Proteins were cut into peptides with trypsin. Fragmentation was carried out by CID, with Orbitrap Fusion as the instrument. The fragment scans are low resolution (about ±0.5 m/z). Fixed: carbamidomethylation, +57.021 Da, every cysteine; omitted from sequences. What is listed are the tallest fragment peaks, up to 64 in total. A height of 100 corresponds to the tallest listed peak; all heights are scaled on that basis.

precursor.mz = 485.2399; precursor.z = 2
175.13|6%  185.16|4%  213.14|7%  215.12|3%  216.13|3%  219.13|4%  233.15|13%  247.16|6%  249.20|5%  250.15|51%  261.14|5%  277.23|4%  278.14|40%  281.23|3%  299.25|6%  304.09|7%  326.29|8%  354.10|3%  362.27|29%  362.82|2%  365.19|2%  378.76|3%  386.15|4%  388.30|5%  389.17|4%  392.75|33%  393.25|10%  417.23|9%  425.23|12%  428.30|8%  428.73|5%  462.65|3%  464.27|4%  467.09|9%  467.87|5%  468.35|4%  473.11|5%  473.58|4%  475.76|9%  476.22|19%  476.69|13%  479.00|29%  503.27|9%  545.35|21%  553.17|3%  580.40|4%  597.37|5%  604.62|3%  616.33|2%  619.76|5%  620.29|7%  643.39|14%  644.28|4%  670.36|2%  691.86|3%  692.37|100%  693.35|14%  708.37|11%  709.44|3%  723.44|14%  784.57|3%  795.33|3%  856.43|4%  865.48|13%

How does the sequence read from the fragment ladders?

The precursor appears at m/z 485.2399 with charge 2+; its neutral mass is 968.465 Da.

From the C-terminus, the y series, with water plus one proton (19.018) as its origin:
y1 175.13: +156.11 = R
y2 304.09: +128.96 = E
y3 417.23: +113.14 = L/I
y4 545.35: +128.12 = K/Q
y5 692.37: +147.02 = F
MH+ - last y ion: 277.10 = a gap that fits N + Y (order open)

Stepping through the b ions from the N-terminus, beginning from a proton (1.007):
b2 278.14: +277.13 = a gap that fits N + Y (order open)
b3 425.23: +147.09 = F
b4 553.17: +127.94 = K/Q
b6 795.33: +242.16 = a gap that fits E + L/I, or K/Q + N (order open)
MH+ less water exceeds the last b ion by 156.13, corresponding to R

Together the steps give [277.13 Da]F(K/Q)LER, with each open stretch written as its mass. L is written for L/I.

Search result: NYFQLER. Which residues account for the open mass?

277.13 Da is NY, whose residues add up to 277.106.
The whole peptide comes to 968.472 Da, against 968.465 measured.

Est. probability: 0.99
Fragment ions: y1+ at 175.13 | y2+ at 304.09 | y3+ at 417.23 | y4+ at 545.35 | y5+ at 692.37 | y6++ at 428.30 | b2+ at 278.14 | b3+ at 425.23 | b4+ at 553.17 | b6+ at 795.33 | b2-NH3+ at 261.14 | a2+ at 250.15 | precursor-H2O++ at 476.22 | y5+ iso1 at 693.35